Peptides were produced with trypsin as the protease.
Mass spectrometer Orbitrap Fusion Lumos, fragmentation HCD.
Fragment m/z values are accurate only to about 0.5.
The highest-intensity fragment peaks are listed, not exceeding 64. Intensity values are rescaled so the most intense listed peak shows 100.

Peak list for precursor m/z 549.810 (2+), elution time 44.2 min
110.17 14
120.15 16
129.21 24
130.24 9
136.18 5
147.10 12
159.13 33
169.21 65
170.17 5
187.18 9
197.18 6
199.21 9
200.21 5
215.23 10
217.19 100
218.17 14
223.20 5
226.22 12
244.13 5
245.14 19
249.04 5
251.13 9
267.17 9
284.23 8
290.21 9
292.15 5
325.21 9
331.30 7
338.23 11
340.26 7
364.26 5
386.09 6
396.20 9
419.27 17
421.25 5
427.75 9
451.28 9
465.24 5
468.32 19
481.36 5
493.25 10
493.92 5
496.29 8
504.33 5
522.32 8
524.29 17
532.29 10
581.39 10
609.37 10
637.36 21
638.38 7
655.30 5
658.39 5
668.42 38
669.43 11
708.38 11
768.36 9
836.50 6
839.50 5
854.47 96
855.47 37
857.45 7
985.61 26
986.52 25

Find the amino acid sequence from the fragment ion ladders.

The precursor at m/z 549.810, charge 2+, has a neutral mass of 1097.605 Da.

Take water plus a proton (19.018) as the start and read the y series from the C-terminus:
y1 147.10: +128.08 = K/Q
y2 218.17: +71.07 = A
y3 331.30: +113.13 = L/I
y4 468.32: +137.02 = H
y5 581.39: +113.07 = L/I
y6 668.42: +87.03 = S
y7 854.47: +186.05 = W
y8 985.61: +131.14 = M
Last y ion to MH+: 113.00 = L/I

The b series is read from the N-terminus and starts from a proton (1.007):
b2 245.14: +244.13 = possibly D + E, or F + P, or L/I + M, or M(+15.99) + P (order not shown)
b ion 768.36: +523.22 = a gap, not read here
Interval from the last b ion to the full peptide (MH+ less H2O): 312.24 = a mass that would fit R + R

Spectrum assigned to IMWSLHIAK (calc. 1097.606 Da). Caveat: nothing in these steps tells L from I or K from Q.

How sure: high
Assigned peaks: y1 at 147.10 | y2 at 218.17 | y3 at 331.30 | y4 at 468.32 | y5 at 581.39 | y6 at 668.42 | y7 at 854.47 | y7^2 at 427.75 | y8 at 985.61 | y8^2 at 493.25 | b2 at 245.14 | b6 at 768.36 | y1-H2O at 129.21 | y4-NH3 at 451.28 | y7-H2O at 836.50 | a2 at 217.19 | H immonium at 110.17 | W immonium at 159.13 | y6 iso1 at 669.43 | y7 iso1 at 855.47